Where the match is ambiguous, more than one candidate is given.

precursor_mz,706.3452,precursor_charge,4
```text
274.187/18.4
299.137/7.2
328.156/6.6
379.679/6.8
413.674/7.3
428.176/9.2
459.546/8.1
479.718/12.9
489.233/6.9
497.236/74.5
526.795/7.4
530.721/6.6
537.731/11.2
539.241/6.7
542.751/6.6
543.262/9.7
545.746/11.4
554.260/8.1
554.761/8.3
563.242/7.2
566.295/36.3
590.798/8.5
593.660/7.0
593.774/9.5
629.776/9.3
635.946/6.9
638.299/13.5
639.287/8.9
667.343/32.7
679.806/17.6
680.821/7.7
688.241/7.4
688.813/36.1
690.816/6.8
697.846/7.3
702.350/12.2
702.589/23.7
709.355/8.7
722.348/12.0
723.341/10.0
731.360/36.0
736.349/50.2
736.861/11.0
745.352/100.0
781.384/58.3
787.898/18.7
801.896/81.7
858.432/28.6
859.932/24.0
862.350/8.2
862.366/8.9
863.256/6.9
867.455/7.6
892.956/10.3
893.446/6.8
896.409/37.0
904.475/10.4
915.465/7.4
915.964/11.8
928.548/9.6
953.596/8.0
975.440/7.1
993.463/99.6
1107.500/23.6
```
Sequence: C[Carbamidomethyl]KDDELTHLYTLILNPDNTYEVR (very strong, 99%)
Mods: carbamidomethylation on C1
Formula: C123H192N32O42S
Theoretical neutral mass: 2821.3593 Da
Error: -2.7 ppm
Bonds covered: 12 of 22
Residues whose order the peaks leave open: C1-T7, H8-Y10, Y20-E21, V22-R23
Peaks accounted for:
274.187,y2
566.295,y4
667.343,y5
781.384,y6
896.409,y7
993.463,y8
497.236,y8²⁺
1107.500,y9
554.260,y9²⁺
862.366,b7
638.299,b10²⁺
688.813,b11²⁺
459.546,b11³⁺
745.352,b12²⁺
801.896,b13²⁺
858.432,b14²⁺
915.465,b15²⁺
975.440,y8-H2O
545.746,y9-NH3²⁺
629.776,b10-NH3²⁺
679.806,b11-H2O²⁺
736.349,b12-H2O²⁺
428.176,int(PDNT)
554.761,y9²⁺ iso1
915.964,b15²⁺ iso1

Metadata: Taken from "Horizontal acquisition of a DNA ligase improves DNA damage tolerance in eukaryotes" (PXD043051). Sample: Adineta vaga. Recorded for this sample: material: whole animal soluble protein extract. The protease used was trypsin. MS/MS acquired on timsTOF Pro.